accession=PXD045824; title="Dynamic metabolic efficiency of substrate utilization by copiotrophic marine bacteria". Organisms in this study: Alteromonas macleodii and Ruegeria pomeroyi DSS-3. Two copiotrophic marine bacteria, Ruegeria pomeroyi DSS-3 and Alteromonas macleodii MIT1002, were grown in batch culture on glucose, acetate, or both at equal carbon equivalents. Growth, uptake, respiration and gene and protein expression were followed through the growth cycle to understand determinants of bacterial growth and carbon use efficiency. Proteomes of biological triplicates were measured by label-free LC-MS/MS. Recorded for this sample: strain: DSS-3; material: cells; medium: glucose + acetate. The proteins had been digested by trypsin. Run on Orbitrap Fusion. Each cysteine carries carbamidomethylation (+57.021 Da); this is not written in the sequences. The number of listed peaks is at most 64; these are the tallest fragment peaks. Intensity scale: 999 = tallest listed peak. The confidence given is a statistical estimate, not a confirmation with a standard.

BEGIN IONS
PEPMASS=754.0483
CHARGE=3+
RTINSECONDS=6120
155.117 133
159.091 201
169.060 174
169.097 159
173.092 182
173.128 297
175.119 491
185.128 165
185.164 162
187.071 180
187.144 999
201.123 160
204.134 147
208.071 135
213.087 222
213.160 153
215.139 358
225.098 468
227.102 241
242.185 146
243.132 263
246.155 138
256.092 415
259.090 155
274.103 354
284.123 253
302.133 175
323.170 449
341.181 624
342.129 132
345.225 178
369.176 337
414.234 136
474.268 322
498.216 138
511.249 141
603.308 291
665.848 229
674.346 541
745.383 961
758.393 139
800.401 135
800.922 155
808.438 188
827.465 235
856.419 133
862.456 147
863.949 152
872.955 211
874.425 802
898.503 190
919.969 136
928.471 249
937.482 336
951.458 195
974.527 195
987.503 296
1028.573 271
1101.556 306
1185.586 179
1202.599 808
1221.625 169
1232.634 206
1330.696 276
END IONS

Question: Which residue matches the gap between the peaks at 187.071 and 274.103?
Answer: The peaks are 87.032 apart, matching serine (S) with residue mass 87.032.

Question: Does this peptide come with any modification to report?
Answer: Nope.

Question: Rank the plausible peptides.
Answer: EGSIEETALKTNLEAAEEVAR
Assignment confidence: 0.99
Could also be: none found

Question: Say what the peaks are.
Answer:
b(2)-H2O	169.06
TA internal	173.09
SI-CO internal	173.13
y(1)	175.12
AL internal	185.13
b(2)	187.07
SI internal	201.12
IE-CO internal	215.14
LK internal	242.19
IE internal	243.13
y(2)	246.16
b(3)-H2O	256.09
EE internal	259.09
b(3)	274.10
ETA-H2O internal	284.12
ETA internal	302.13
y(3)	345.23
b(4)-H2O	369.18
y(4)	474.27
b(5)-H2O	498.22
y(5)	603.31
y(12) 2+	665.85
y(6)	674.35
y(7)	745.38
y(15) 2+	808.44
y(8)-H2O	856.42
y(16)-H2O 2+	863.95
y(16) 2+	872.96
y(8)	874.43
y(17)-H2O 2+	928.47
y(17) 2+	937.48
y(9)	987.50
y(10)	1101.56
y(11)	1202.60
y(12)	1330.70

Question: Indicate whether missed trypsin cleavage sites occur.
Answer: Yes, 1; the enzyme did not cut after K10.